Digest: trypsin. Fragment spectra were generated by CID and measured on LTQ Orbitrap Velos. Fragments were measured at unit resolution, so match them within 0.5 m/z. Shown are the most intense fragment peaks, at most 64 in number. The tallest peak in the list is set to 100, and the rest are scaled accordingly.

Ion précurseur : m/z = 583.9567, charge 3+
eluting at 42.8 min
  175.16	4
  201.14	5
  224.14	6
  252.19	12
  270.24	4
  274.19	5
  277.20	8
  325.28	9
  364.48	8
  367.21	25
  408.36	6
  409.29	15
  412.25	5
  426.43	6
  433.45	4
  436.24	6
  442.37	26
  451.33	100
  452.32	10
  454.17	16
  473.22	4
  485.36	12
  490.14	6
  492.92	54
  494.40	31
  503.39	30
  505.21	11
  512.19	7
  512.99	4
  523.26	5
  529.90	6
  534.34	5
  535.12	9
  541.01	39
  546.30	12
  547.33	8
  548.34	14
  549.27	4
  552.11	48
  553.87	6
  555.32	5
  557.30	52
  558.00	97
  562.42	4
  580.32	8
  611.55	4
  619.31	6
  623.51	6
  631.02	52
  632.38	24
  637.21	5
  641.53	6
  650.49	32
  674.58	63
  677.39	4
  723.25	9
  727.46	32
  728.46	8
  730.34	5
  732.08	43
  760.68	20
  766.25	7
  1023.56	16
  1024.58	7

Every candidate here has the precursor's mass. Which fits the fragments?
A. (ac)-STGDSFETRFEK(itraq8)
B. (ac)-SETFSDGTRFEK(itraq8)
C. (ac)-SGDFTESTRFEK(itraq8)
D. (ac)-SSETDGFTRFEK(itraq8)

A: (ac)-STGDSFETRFEK(itraq8). Per candidate, the matched b and y ions number 17 for A, 10 for B, 10 for C and 12 for D.

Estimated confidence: 0.99
Labelled peaks: 364.48 = y3++ | 442.37 = y4++ | 451.33 = y1 | 452.32 = y1 M+1 | 490.14 = b5 | 492.92 = y5++ | 503.39 = b9-H2O++ | 512.19 = b9++ | 541.01 = y11+++ | 548.34 = y6-H2O++ | 557.30 = y6++ | 562.42 = y2-H2O | 580.32 = y2 | 619.31 = b6-H2O | 631.02 = y7++ | 637.21 = b6 | 650.49 = b11++ | 674.58 = y8++ | 727.46 = y3 | 728.46 = y3 M+1 | 732.08 = y9++ | 760.68 = y10++ | 766.25 = b7 | 1023.56 = b9 | 1024.58 = b9 M+1